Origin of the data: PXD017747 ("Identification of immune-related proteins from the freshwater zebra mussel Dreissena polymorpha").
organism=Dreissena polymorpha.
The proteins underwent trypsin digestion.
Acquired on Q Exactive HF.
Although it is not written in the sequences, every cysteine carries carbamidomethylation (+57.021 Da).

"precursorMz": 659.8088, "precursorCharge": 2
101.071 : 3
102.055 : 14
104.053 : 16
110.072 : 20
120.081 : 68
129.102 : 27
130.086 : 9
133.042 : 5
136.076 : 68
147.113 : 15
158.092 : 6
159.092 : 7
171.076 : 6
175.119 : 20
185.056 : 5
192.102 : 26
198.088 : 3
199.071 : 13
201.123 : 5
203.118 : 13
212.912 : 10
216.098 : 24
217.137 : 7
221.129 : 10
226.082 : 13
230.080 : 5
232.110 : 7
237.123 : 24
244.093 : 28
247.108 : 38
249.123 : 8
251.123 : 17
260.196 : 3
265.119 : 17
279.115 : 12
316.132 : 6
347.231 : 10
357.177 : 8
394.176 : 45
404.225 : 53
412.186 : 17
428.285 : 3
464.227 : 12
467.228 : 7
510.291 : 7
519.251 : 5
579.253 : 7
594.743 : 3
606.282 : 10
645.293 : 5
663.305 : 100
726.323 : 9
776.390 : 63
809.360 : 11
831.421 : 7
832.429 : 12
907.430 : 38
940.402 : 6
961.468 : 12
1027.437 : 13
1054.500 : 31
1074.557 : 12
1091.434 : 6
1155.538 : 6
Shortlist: {"YTFMIGSDGATR": "99%"}
Formula: C57H87N15O19S
Error: +0.5 ppm
Bond coverage: 9 of 11
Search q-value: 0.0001
Protein match: Uncharacterized protein (DPMN_055349, A0A9D4CSJ1)
Location: 51-62
Observed mass: 1317.603 Da
Stretches of unproven order: G9-T11
Identified fragments:
| m/z | ion |
|---|---|
| 175.119 | y1 |
| 404.225 | y4 |
| 519.251 | y5 |
| 606.282 | y6 |
| 663.305 | y7 |
| 776.390 | y8 |
| 907.430 | y9 |
| 1054.500 | y10 |
| 1155.538 | y11 |
| 265.119 | b2 |
| 412.186 | b3 |
| 158.092 | y1-17 |
| 645.293 | y7-18 |
| 247.108 | b2-18 |
| 394.176 | b3-18 |
| 237.123 | a2 |
| 221.129 | int(TF-28) |
| 244.093 | int(DGA) |
| 249.123 | int(TF) |
| 251.123 | int(FM-28) |
| 279.115 | int(FM) |
| 104.053 | M immonium |
| 120.081 | F immonium |
| 136.076 | Y immonium |